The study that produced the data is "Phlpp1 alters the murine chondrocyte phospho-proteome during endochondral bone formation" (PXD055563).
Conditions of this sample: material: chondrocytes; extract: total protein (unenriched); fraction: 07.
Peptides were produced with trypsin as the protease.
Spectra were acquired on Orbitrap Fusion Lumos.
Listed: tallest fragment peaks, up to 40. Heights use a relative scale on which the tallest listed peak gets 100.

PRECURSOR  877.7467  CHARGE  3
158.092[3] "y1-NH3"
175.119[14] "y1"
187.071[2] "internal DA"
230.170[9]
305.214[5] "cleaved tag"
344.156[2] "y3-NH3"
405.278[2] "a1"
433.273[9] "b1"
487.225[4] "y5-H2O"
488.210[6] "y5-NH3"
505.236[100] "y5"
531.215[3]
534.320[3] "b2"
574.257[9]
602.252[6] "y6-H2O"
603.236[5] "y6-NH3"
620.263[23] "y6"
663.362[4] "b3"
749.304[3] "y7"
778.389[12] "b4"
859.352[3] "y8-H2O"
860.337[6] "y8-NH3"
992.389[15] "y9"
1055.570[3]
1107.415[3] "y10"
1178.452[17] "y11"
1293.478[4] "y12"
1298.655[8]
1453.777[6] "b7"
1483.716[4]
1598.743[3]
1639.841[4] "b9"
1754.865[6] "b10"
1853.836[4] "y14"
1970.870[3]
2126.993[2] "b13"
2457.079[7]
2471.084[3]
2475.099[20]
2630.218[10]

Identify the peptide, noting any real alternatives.
  (+304.21)-QTEDK(+304.21)QDADDQEN(+0.98)GSGER [almost certain]

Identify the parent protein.
Guanine nucleotide-binding protein-like 3 (Gnl3, Q8CI11), residues 471 to 488.

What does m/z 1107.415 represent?
The signal at m/z 1107.415 corresponds to y10, namely the last 10 residues (DDQENGSGER), charge 1+.